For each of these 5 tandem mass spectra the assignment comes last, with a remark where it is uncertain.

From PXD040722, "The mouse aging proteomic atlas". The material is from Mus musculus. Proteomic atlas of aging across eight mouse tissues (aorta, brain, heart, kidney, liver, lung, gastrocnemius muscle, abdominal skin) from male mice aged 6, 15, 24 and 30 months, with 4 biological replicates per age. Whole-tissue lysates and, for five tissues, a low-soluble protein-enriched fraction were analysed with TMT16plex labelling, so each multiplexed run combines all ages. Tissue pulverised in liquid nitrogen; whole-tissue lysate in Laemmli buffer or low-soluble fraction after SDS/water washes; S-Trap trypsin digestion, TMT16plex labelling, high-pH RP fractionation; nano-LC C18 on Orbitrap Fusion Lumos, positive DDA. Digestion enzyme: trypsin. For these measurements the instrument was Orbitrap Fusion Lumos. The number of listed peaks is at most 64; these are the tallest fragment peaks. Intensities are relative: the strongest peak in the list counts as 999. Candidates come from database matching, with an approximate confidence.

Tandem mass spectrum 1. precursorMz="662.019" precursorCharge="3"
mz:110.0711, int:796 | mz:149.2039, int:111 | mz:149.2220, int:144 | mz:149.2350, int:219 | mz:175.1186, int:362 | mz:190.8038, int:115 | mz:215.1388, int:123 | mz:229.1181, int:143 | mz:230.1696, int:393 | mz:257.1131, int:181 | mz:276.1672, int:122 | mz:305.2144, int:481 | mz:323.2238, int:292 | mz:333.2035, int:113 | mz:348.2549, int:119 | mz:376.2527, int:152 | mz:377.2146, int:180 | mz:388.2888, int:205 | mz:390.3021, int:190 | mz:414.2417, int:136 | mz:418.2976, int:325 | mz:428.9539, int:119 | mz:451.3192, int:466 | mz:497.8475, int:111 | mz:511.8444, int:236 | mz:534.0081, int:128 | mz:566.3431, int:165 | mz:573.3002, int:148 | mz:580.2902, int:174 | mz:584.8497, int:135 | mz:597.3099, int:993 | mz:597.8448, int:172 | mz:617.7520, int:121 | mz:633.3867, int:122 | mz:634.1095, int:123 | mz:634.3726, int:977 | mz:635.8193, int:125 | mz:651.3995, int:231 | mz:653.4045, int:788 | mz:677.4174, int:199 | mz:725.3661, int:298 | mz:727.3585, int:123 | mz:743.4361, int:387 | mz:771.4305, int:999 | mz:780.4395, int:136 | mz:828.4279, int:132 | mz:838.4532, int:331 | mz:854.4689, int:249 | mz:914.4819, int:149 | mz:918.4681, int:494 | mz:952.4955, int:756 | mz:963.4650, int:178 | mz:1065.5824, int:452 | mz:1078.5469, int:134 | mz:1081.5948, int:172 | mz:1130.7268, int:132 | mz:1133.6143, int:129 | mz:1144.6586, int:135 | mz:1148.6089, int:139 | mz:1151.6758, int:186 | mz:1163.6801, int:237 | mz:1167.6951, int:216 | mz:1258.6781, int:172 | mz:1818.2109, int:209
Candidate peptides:
1. [TMTpro]-LTN[Deamidated]HM[Oxidation]INLQPSHTR picked at isotope +1 - 90%
PTMs: a TMTpro tag on the N-terminus, deamidation on N3 and oxidation on M5 | Cleavages seen: 10 of 13
Peak identities:
mz:110.0711, int:796, assignment:immonium H | mz:149.2039, int:111, assignment:? | mz:149.2220, int:144, assignment:? | mz:149.2350, int:219, assignment:? | mz:175.1186, int:362, assignment:y1 | mz:190.8038, int:115, assignment:? | mz:215.1388, int:123, assignment:? | mz:229.1181, int:143, assignment:? | mz:230.1696, int:393, assignment:? | mz:257.1131, int:181, assignment:? | mz:276.1672, int:122, assignment:y2 | mz:305.2144, int:481, assignment:cleaved tag | mz:323.2238, int:292, assignment:? | mz:333.2035, int:113, assignment:? | mz:348.2549, int:119, assignment:? | mz:376.2527, int:152, assignment:? | mz:377.2146, int:180, assignment:b4-H2O++ | mz:388.2888, int:205, assignment:? | mz:390.3021, int:190, assignment:a1 | mz:414.2417, int:136, assignment:? | mz:418.2976, int:325, assignment:b1 | mz:428.9539, int:119, assignment:? | mz:451.3192, int:466, assignment:? | mz:497.8475, int:111, assignment:? | mz:511.8444, int:236, assignment:? | mz:534.0081, int:128, assignment:? | mz:566.3431, int:165, assignment:? | mz:573.3002, int:148, assignment:b7++ | mz:580.2902, int:174, assignment:? | mz:584.8497, int:135, assignment:? | mz:597.3099, int:993, assignment:y5 | mz:597.8448, int:172, assignment:? | mz:617.7520, int:121, assignment:? | mz:633.3867, int:122, assignment:? | mz:634.1095, int:123, assignment:? | mz:634.3726, int:977, assignment:b3 | mz:635.8193, int:125, assignment:? | mz:651.3995, int:231, assignment:? | mz:653.4045, int:788, assignment:? | mz:677.4174, int:199, assignment:? | mz:725.3661, int:298, assignment:y6 | mz:727.3585, int:123, assignment:? | mz:743.4361, int:387, assignment:a4 | mz:771.4305, int:999, assignment:b4 | mz:780.4395, int:136, assignment:? | mz:828.4279, int:132, assignment:? | mz:838.4532, int:331, assignment:y7 | mz:854.4689, int:249, assignment:b5-CH4SO | mz:914.4819, int:149, assignment:? | mz:918.4681, int:494, assignment:b5 | mz:952.4955, int:756, assignment:y8 | mz:963.4650, int:178, assignment:? | mz:1065.5824, int:452, assignment:y9 | mz:1078.5469, int:134, assignment:? | mz:1081.5948, int:172, assignment:b7-CH4SO | mz:1130.7268, int:132, assignment:? | mz:1133.6143, int:129, assignment:? | mz:1144.6586, int:135, assignment:? | mz:1148.6089, int:139, assignment:y10-CH4SO | mz:1151.6758, int:186, assignment:? | mz:1163.6801, int:237, assignment:? | mz:1167.6951, int:216, assignment:? | mz:1258.6781, int:172, assignment:b8 | mz:1818.2109, int:209, assignment:?

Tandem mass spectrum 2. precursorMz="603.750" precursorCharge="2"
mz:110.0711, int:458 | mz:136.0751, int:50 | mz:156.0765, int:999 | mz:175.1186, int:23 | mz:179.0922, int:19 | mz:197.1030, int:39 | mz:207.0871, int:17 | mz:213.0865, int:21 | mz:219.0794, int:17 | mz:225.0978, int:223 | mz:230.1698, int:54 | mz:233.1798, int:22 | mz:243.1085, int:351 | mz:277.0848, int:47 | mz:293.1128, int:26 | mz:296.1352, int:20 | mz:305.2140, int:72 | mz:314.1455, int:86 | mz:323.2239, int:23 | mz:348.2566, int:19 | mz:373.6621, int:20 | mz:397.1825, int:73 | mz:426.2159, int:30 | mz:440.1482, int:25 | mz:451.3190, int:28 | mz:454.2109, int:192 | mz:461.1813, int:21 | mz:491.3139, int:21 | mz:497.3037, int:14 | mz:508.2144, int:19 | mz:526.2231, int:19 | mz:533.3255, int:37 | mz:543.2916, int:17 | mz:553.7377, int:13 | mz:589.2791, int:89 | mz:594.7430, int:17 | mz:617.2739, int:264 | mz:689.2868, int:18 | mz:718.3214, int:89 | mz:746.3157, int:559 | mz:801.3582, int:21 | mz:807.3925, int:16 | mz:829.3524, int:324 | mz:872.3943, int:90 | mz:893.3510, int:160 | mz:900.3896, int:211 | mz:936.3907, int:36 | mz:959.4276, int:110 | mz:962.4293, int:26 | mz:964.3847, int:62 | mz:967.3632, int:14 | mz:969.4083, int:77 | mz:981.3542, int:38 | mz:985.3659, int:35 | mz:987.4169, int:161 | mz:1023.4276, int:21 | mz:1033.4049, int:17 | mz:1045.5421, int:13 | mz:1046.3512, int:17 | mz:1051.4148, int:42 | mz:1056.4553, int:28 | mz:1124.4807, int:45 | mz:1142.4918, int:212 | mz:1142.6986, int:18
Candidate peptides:
1. [+304.2071]-C[+45.9877]YEM[+15.9949]ASH - 85%
2. none of these - 15%
Organism: Mus musculus
Peak identities:
mz:110.0711, int:458, assignment:immonium H | mz:136.0751, int:50, assignment:immonium Y | mz:156.0765, int:999, assignment:y1 | mz:175.1186, int:23, assignment:? | mz:179.0922, int:19, assignment:? | mz:197.1030, int:39, assignment:? | mz:207.0871, int:17, assignment:? | mz:213.0865, int:21, assignment:? | mz:219.0794, int:17, assignment:internal-M[+15.9949]A | mz:225.0978, int:223, assignment:y2-H2O | mz:230.1698, int:54, assignment:? | mz:233.1798, int:22, assignment:? | mz:243.1085, int:351, assignment:y2 | mz:277.0848, int:47, assignment:internal-EM[+15.9949] | mz:293.1128, int:26, assignment:internal-YE | mz:296.1352, int:20, assignment:y3-H2O | mz:305.2140, int:72, assignment:cleaved tag | mz:314.1455, int:86, assignment:y3 | mz:323.2239, int:23, assignment:? | mz:348.2566, int:19, assignment:? | mz:373.6621, int:20, assignment:? | mz:397.1825, int:73, assignment:y4-CH4SO | mz:426.2159, int:30, assignment:a1 | mz:440.1482, int:25, assignment:internal-YEM[+15.9949] | mz:451.3190, int:28, assignment:? | mz:454.2109, int:192, assignment:b1 | mz:461.1813, int:21, assignment:y4 | mz:491.3139, int:21, assignment:? | mz:497.3037, int:14, assignment:? | mz:508.2144, int:19, assignment:? | mz:526.2231, int:19, assignment:y5-CH4SO | mz:533.3255, int:37, assignment:? | mz:543.2916, int:17, assignment:? | mz:553.7377, int:13, assignment:? | mz:589.2791, int:89, assignment:a2 | mz:594.7430, int:17, assignment:precursor-H2O++ | mz:617.2739, int:264, assignment:b2 | mz:689.2868, int:18, assignment:y6-CH4SO | mz:718.3214, int:89, assignment:a3 | mz:746.3157, int:559, assignment:b3 | mz:801.3582, int:21, assignment:? | mz:807.3925, int:16, assignment:? | mz:829.3524, int:324, assignment:b4-CH4SO | mz:872.3943, int:90, assignment:? | mz:893.3510, int:160, assignment:b4 | mz:900.3896, int:211, assignment:b5-CH4SO | mz:936.3907, int:36, assignment:a5 | mz:959.4276, int:110, assignment:? | mz:962.4293, int:26, assignment:? | mz:964.3847, int:62, assignment:b5 | mz:967.3632, int:14, assignment:? | mz:969.4083, int:77, assignment:? | mz:981.3542, int:38, assignment:? | mz:985.3659, int:35, assignment:? | mz:987.4169, int:161, assignment:b6-CH4SO | mz:1023.4276, int:21, assignment:a6 | mz:1033.4049, int:17, assignment:b6-H2O | mz:1045.5421, int:13, assignment:? | mz:1046.3512, int:17, assignment:? | mz:1051.4148, int:42, assignment:b6 | mz:1056.4553, int:28, assignment:? | mz:1124.4807, int:45, assignment:? | mz:1142.4918, int:212, assignment:? | mz:1142.6986, int:18, assignment:?

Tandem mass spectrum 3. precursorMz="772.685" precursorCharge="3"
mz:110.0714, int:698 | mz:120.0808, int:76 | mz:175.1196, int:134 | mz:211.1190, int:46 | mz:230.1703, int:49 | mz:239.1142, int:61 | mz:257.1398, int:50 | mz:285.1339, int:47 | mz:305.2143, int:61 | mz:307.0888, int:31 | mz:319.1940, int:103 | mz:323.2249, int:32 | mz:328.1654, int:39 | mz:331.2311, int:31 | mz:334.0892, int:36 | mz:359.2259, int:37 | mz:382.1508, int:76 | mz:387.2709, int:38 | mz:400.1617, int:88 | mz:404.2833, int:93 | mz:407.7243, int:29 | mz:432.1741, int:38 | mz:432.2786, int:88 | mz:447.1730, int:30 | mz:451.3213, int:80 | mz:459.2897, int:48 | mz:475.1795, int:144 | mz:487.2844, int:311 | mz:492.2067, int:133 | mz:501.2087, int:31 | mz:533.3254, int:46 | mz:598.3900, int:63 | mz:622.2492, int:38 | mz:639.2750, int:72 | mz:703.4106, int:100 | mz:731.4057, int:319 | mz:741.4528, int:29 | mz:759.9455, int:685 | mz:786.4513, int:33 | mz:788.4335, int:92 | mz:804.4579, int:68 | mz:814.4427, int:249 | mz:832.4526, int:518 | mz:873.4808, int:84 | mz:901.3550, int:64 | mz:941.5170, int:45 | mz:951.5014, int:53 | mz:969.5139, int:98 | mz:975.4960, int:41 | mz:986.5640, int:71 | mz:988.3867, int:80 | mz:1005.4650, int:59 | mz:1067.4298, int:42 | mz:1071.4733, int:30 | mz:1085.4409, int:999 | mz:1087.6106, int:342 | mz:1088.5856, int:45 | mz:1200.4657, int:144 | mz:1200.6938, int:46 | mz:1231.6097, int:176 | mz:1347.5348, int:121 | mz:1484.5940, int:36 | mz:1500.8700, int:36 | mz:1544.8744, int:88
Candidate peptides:
1. [+304.2071]-E[-18.0106]APFTHFDPSC[+45.9877]LFPAC[+45.9877]R - 40%
2. none of these - 60%
Peak identities:
mz:110.0714, int:698, assignment:immonium H | mz:120.0808, int:76, assignment:immonium F | mz:175.1196, int:134, assignment:y1 | mz:211.1190, int:46, assignment:internal-TH-CO | mz:230.1703, int:49, assignment:? | mz:239.1142, int:61, assignment:internal-TH | mz:257.1398, int:50, assignment:internal-HF-CO | mz:285.1339, int:47, assignment:internal-HF | mz:305.2143, int:61, assignment:cleaved tag | mz:307.0888, int:31, assignment:y2-NH3 | mz:319.1940, int:103, assignment:? | mz:323.2249, int:32, assignment:? | mz:328.1654, int:39, assignment:? | mz:331.2311, int:31, assignment:? | mz:334.0892, int:36, assignment:internal-PSC[+45.9877] | mz:359.2259, int:37, assignment:? | mz:382.1508, int:76, assignment:? | mz:387.2709, int:38, assignment:? | mz:400.1617, int:88, assignment:internal-HFD | mz:404.2833, int:93, assignment:? | mz:407.7243, int:29, assignment:? | mz:432.1741, int:38, assignment:? | mz:432.2786, int:88, assignment:? | mz:447.1730, int:30, assignment:internal-PSC[+45.9877]L | mz:451.3213, int:80, assignment:? | mz:459.2897, int:48, assignment:a2 | mz:475.1795, int:144, assignment:y4-NH3 | mz:487.2844, int:311, assignment:b2 | mz:492.2067, int:133, assignment:y4 | mz:501.2087, int:31, assignment:internal-THFD | mz:533.3254, int:46, assignment:? | mz:598.3900, int:63, assignment:? | mz:622.2492, int:38, assignment:y5-NH3 | mz:639.2750, int:72, assignment:y5 | mz:703.4106, int:100, assignment:a4 | mz:731.4057, int:319, assignment:b4 | mz:741.4528, int:29, assignment:? | mz:759.9455, int:685, assignment:? | mz:786.4513, int:33, assignment:? | mz:788.4335, int:92, assignment:? | mz:804.4579, int:68, assignment:a5 | mz:814.4427, int:249, assignment:b5-H2O | mz:832.4526, int:518, assignment:b5 | mz:873.4808, int:84, assignment:? | mz:901.3550, int:64, assignment:y7 | mz:941.5170, int:45, assignment:a6 | mz:951.5014, int:53, assignment:b6-H2O | mz:969.5139, int:98, assignment:b6 | mz:975.4960, int:41, assignment:? | mz:986.5640, int:71, assignment:? | mz:988.3867, int:80, assignment:y8 | mz:1005.4650, int:59, assignment:? | mz:1067.4298, int:42, assignment:y9-H2O | mz:1071.4733, int:30, assignment:b16++ | mz:1085.4409, int:999, assignment:y9 | mz:1087.6106, int:342, assignment:? | mz:1088.5856, int:45, assignment:? | mz:1200.4657, int:144, assignment:y10 | mz:1200.6938, int:46, assignment:? | mz:1231.6097, int:176, assignment:b8 | mz:1347.5348, int:121, assignment:y11 | mz:1484.5940, int:36, assignment:y12 | mz:1500.8700, int:36, assignment:? | mz:1544.8744, int:88, assignment:?

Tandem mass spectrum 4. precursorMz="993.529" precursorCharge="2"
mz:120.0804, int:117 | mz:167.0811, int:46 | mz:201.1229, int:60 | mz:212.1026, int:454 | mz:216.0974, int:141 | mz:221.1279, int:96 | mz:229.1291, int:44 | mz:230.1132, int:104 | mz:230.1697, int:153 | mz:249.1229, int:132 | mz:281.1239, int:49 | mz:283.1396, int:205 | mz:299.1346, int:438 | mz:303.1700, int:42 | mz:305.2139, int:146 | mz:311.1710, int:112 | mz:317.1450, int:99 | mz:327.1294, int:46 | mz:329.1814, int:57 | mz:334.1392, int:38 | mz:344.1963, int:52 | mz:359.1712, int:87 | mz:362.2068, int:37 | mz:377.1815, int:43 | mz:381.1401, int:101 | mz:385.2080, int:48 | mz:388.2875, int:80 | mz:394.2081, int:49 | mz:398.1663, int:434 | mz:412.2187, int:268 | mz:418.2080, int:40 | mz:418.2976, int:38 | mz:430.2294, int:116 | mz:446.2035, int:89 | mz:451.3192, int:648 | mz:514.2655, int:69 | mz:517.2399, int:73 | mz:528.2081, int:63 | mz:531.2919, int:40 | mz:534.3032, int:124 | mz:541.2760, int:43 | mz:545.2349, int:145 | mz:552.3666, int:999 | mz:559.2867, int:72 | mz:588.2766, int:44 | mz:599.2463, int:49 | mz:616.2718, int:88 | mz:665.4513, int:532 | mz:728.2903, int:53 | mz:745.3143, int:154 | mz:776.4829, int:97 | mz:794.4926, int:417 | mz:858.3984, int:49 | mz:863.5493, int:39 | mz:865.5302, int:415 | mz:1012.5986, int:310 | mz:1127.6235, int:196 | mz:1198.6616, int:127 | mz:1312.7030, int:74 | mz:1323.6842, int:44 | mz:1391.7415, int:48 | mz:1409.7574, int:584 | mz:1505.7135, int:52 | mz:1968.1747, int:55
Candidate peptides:
1. LSQTFPNADFAEITK[TMTpro] - 99%
PTMs: a TMTpro tag on K15 | Cleavages seen: 13 of 14 | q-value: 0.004 | Organism: Mus musculus
Peak identities:
mz:120.0804, int:117, assignment:immonium F | mz:167.0811, int:46, assignment:? | mz:201.1229, int:60, assignment:b2 | mz:212.1026, int:454, assignment:internal-PN | mz:216.0974, int:141, assignment:internal-SQ | mz:221.1279, int:96, assignment:internal-TF-CO | mz:229.1291, int:44, assignment:? | mz:230.1132, int:104, assignment:internal-QT | mz:230.1697, int:153, assignment:? | mz:249.1229, int:132, assignment:internal-TF | mz:281.1239, int:49, assignment:? | mz:283.1396, int:205, assignment:internal-PNA | mz:299.1346, int:438, assignment:internal-SQT-H2O | mz:303.1700, int:42, assignment:? | mz:305.2139, int:146, assignment:cleaved tag | mz:311.1710, int:112, assignment:b3-H2O | mz:317.1450, int:99, assignment:internal-SQT | mz:327.1294, int:46, assignment:? | mz:329.1814, int:57, assignment:b3 | mz:334.1392, int:38, assignment:internal-ADF | mz:344.1963, int:52, assignment:? | mz:359.1712, int:87, assignment:internal-FPN | mz:362.2068, int:37, assignment:? | mz:377.1815, int:43, assignment:internal-QTF | mz:381.1401, int:101, assignment:? | mz:385.2080, int:48, assignment:? | mz:388.2875, int:80, assignment:? | mz:394.2081, int:49, assignment:? | mz:398.1663, int:434, assignment:internal-PNAD | mz:412.2187, int:268, assignment:b4-H2O | mz:418.2080, int:40, assignment:? | mz:418.2976, int:38, assignment:? | mz:430.2294, int:116, assignment:b4 | mz:446.2035, int:89, assignment:? | mz:451.3192, int:648, assignment:y1 | mz:514.2655, int:69, assignment:? | mz:517.2399, int:73, assignment:? | mz:528.2081, int:63, assignment:? | mz:531.2919, int:40, assignment:? | mz:534.3032, int:124, assignment:? | mz:541.2760, int:43, assignment:? | mz:545.2349, int:145, assignment:internal-PNADF | mz:552.3666, int:999, assignment:y2 | mz:559.2867, int:72, assignment:b5-H2O | mz:588.2766, int:44, assignment:? | mz:599.2463, int:49, assignment:? | mz:616.2718, int:88, assignment:internal-PNADFA | mz:665.4513, int:532, assignment:y3 | mz:728.2903, int:53, assignment:? | mz:745.3143, int:154, assignment:? | mz:776.4829, int:97, assignment:y4-H2O | mz:794.4926, int:417, assignment:y4 | mz:858.3984, int:49, assignment:? | mz:863.5493, int:39, assignment:? | mz:865.5302, int:415, assignment:y5 | mz:1012.5986, int:310, assignment:y6 | mz:1127.6235, int:196, assignment:y7 | mz:1198.6616, int:127, assignment:y8 | mz:1312.7030, int:74, assignment:y9 | mz:1323.6842, int:44, assignment:? | mz:1391.7415, int:48, assignment:y10-H2O | mz:1409.7574, int:584, assignment:y10 | mz:1505.7135, int:52, assignment:? | mz:1968.1747, int:55, assignment:?

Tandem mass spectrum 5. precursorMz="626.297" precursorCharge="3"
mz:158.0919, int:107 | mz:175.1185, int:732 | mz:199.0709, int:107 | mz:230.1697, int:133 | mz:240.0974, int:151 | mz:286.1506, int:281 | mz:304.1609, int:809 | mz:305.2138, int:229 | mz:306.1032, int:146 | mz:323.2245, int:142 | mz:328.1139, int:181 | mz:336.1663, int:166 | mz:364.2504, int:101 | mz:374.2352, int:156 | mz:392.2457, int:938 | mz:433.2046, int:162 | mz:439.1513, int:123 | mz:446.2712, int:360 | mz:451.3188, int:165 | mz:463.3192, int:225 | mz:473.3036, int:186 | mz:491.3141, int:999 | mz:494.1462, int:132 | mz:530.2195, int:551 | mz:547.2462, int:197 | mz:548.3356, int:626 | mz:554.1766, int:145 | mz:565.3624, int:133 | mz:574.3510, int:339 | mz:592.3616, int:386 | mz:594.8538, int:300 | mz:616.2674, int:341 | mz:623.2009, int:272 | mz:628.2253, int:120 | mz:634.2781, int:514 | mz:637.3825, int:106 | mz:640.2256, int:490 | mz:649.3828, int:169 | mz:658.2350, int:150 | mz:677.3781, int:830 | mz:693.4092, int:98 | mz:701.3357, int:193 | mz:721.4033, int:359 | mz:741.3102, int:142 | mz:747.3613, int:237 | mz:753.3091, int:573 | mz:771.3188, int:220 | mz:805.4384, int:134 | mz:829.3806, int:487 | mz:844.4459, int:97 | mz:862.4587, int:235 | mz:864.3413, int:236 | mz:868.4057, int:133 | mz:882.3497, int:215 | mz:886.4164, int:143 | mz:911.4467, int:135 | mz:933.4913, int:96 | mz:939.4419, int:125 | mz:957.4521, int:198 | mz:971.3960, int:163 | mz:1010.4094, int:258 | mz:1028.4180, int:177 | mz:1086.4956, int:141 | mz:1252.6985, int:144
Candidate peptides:
1. [TMTpro]-SVTEQGAELSNEER plus an aluminium ion in place of three protons (+23.958 Da), site not determined - 90%
Peak identities:
mz:158.0919, int:107, assignment:y1-NH3 | mz:175.1185, int:732, assignment:y1 | mz:199.0709, int:107, assignment:? | mz:230.1697, int:133, assignment:? | mz:240.0974, int:151, assignment:? | mz:286.1506, int:281, assignment:y2-H2O | mz:304.1609, int:809, assignment:y2 | mz:305.2138, int:229, assignment:cleaved tag | mz:306.1032, int:146, assignment:? | mz:323.2245, int:142, assignment:? | mz:328.1139, int:181, assignment:? | mz:336.1663, int:166, assignment:? | mz:364.2504, int:101, assignment:a1 | mz:374.2352, int:156, assignment:? | mz:392.2457, int:938, assignment:b1 | mz:433.2046, int:162, assignment:y3 | mz:439.1513, int:123, assignment:? | mz:446.2712, int:360, assignment:? | mz:451.3188, int:165, assignment:? | mz:463.3192, int:225, assignment:a2 | mz:473.3036, int:186, assignment:b2-H2O | mz:491.3141, int:999, assignment:b2 | mz:494.1462, int:132, assignment:? | mz:530.2195, int:551, assignment:y4-NH3 | mz:547.2462, int:197, assignment:y4 | mz:548.3356, int:626, assignment:? | mz:554.1766, int:145, assignment:? | mz:565.3624, int:133, assignment:? | mz:574.3510, int:339, assignment:b3-H2O | mz:592.3616, int:386, assignment:b3 | mz:594.8538, int:300, assignment:? | mz:616.2674, int:341, assignment:y5-H2O | mz:623.2009, int:272, assignment:? | mz:628.2253, int:120, assignment:? | mz:634.2781, int:514, assignment:y5 | mz:637.3825, int:106, assignment:? | mz:640.2256, int:490, assignment:? | mz:649.3828, int:169, assignment:? | mz:658.2350, int:150, assignment:? | mz:677.3781, int:830, assignment:? | mz:693.4092, int:98, assignment:a4 | mz:701.3357, int:193, assignment:? | mz:721.4033, int:359, assignment:b4 | mz:741.3102, int:142, assignment:? | mz:747.3613, int:237, assignment:y6 | mz:753.3091, int:573, assignment:? | mz:771.3188, int:220, assignment:? | mz:805.4384, int:134, assignment:? | mz:829.3806, int:487, assignment:? | mz:844.4459, int:97, assignment:? | mz:862.4587, int:235, assignment:? | mz:864.3413, int:236, assignment:? | mz:868.4057, int:133, assignment:? | mz:882.3497, int:215, assignment:y7-H2O | mz:886.4164, int:143, assignment:? | mz:911.4467, int:135, assignment:? | mz:933.4913, int:96, assignment:? | mz:939.4419, int:125, assignment:? | mz:957.4521, int:198, assignment:? | mz:971.3960, int:163, assignment:y8 | mz:1010.4094, int:258, assignment:y9-H2O | mz:1028.4180, int:177, assignment:y9 | mz:1086.4956, int:141, assignment:? | mz:1252.6985, int:144, assignment:?